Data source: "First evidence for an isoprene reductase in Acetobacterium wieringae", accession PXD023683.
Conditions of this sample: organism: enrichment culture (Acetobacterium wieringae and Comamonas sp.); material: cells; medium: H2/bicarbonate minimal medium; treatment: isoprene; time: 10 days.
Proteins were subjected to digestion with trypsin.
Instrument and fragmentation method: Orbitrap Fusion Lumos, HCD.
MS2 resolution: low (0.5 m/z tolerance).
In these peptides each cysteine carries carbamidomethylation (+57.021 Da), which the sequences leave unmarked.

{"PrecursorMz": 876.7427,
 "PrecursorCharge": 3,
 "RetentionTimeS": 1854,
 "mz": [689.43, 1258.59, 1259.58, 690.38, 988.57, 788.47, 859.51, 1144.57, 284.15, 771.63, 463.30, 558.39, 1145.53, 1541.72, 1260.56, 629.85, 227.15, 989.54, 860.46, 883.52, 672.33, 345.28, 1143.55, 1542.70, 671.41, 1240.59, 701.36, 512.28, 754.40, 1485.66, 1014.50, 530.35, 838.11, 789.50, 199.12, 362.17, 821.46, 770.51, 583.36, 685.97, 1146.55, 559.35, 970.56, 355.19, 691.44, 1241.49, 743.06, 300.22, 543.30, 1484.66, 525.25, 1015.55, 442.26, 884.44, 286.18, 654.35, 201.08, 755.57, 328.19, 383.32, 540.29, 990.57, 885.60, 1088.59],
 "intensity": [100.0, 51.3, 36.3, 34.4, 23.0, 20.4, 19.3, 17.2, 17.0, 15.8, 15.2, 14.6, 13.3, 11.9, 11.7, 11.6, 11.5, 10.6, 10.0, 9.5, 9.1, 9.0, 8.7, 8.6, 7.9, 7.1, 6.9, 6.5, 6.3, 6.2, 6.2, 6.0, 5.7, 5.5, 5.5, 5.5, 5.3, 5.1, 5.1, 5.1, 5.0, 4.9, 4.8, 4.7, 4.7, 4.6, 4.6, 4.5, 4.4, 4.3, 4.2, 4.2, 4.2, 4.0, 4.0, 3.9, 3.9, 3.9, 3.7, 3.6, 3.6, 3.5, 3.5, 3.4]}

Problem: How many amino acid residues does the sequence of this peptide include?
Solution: Its length is 24 residues.

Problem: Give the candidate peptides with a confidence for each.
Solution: LGYSHPVEMEDPEGVEAVPETNTK
Estimated confidence: 99%

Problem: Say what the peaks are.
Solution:
328.19	b6^2
345.28	y6^2 or y3-NH3
362.17	y3
442.26	b8^2
463.30	y4
530.35	a5
540.29	b5-H2O
558.39	b5
559.35	b5 13C
629.85	b11^2
671.41	y6-H2O
672.33	y6-NH3
685.97	y13^2
689.43	y6
690.38	y6 13C
743.06	b13^2
754.40	b7
755.57	b7 13C
770.51	y7-H2O
771.63	b14^2
788.47	y7
789.50	y7 13C
859.51	y8
860.46	y8 13C
883.52	b8
884.44	b8 13C
988.57	y9
989.54	y9 13C
1014.50	b9
1015.55	b9 13C
1143.55	b10
1144.57	y11
1145.53	y11 13C
1240.59	b11-H2O
1241.49	b11-H2O 13C
1258.59	b11
1259.58	b11 13C
1484.66	b13
1485.66	y14
1541.72	b14
1542.70	b14 13C